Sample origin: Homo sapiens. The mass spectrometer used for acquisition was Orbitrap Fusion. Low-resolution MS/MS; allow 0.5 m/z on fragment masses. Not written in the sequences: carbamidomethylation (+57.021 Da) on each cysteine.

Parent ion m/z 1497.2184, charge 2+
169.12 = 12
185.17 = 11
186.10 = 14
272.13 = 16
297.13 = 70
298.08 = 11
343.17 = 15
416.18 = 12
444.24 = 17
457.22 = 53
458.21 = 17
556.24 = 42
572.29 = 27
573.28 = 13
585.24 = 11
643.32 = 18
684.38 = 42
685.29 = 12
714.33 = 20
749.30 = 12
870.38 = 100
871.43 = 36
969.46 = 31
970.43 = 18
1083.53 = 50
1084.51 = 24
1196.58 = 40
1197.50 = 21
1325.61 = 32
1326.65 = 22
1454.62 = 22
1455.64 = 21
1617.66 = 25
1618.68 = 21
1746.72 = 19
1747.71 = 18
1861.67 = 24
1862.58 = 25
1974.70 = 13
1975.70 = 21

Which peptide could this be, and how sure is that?
1. GFTPAQFQAALDEYEELNVWQVNASR(+10.01): 99%

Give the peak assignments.
y1 at 185.17, y2 at 272.13, y3 at 343.17, y4 at 457.22, y5 at 556.24, y6 at 684.38, y7 at 870.38, y8 at 969.46, y9 at 1083.53, y10 at 1196.58, y11 at 1325.61, y12 at 1454.62, y13 at 1617.66, y14 at 1746.72, y15 at 1861.67, y16 at 1974.70, b7 at 749.30, b6-NH3 at 585.24, y4 isotope at 458.21, y6 isotope at 685.29, y7 isotope at 871.43, y8 isotope at 970.43, y9 isotope at 1084.51, y10 isotope at 1197.50, y11 isotope at 1326.65, y12 isotope at 1455.64, y13 isotope at 1618.68, y14 isotope at 1747.71, y15 isotope at 1862.58

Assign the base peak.
The ion at m/z 870.38 is y7, corresponding to the last 7 residues (WQVNASR), charge 1+.

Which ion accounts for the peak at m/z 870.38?
The peak at m/z 870.38 is the ion y7, which here means the last 7 residues (WQVNASR), charge 1+.

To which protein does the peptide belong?
DNA replication licensing factor MCM7 (MCM7, P33993), residues 688 to 713.